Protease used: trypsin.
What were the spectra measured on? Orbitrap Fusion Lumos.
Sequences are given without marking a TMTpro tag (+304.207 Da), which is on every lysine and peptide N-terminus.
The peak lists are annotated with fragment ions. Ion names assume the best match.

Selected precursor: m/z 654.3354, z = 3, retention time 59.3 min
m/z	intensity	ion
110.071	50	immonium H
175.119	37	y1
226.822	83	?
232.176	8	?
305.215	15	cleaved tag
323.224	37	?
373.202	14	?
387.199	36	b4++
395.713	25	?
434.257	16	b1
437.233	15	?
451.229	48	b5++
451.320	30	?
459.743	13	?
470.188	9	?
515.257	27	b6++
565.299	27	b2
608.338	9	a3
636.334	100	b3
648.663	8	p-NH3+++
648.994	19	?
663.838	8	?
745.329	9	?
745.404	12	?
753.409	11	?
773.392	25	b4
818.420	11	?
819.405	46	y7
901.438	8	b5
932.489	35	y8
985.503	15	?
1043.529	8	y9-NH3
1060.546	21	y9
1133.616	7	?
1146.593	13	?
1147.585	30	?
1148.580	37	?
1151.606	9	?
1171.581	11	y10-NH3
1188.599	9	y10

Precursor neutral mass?
1959.984 Da, where the mass equals 3 times (m/z − 1.00728).

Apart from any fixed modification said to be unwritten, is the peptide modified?
Yes, record deamidation on N13.

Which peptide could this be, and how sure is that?
EMAHQQIGMEVLN[Deamidated]R 95%

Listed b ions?
b1, b2, b3, b4, b5 and b6.

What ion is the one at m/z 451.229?
m/z 451.229 is b5++: the first 5 residues (EMAHQ), charge 2+.

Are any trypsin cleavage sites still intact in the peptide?
Zero.

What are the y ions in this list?
y1, y7, y8, y9 and y10.